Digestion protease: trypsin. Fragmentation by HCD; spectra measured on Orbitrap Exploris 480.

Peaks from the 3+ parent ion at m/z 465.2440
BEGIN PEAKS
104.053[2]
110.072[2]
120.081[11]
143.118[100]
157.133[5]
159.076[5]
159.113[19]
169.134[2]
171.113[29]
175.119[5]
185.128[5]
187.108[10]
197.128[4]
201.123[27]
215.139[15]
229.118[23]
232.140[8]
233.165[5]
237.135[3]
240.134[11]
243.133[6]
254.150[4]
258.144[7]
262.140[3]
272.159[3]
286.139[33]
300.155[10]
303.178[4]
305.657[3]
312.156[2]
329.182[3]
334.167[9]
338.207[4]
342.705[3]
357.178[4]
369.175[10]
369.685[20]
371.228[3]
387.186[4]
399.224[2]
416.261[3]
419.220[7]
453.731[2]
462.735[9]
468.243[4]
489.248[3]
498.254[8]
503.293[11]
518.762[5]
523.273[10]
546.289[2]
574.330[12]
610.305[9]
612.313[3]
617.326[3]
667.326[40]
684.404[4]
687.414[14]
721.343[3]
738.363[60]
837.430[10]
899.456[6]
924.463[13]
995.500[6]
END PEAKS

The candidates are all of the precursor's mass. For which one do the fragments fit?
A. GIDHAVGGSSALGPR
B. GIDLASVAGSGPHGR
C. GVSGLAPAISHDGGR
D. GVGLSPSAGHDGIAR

Which one? B, GIDLASVAGSGPHGR. Per candidate, the matched b and y ions number 5 for A, 20 for B, 3 for C and 3 for D.

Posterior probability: 99%
Peak annotations: 110.072 immonium H, 143.118 a2, 157.133 LA-CO internal, 159.076 AS internal, 159.113 SV-CO internal, 171.113 b2, 175.119 y1, 185.128 LA internal, 187.108 SV internal, 201.123 ID-CO internal, 229.118 ID internal, 232.140 y2, 254.150 LAS-H2O internal, 258.144 a3, 262.140 y5++, 272.159 LAS internal, 286.139 b3, 300.155 DLA internal, 305.657 y6++, 329.182 ASVA internal, 334.167 y7++, 369.685 y8++, 371.228 a4, 387.186 DLAS internal, 399.224 b4, 419.220 y9++, 453.731 y10-H2O++, 462.735 y10++, 489.248 y11-H2O++, 498.254 y11++, 523.273 y5, 610.305 y6, 612.313 y13++, 667.326 y7, 721.343 y8-NH3, 738.363 y8, 837.430 y9, 924.463 y10, 995.500 y11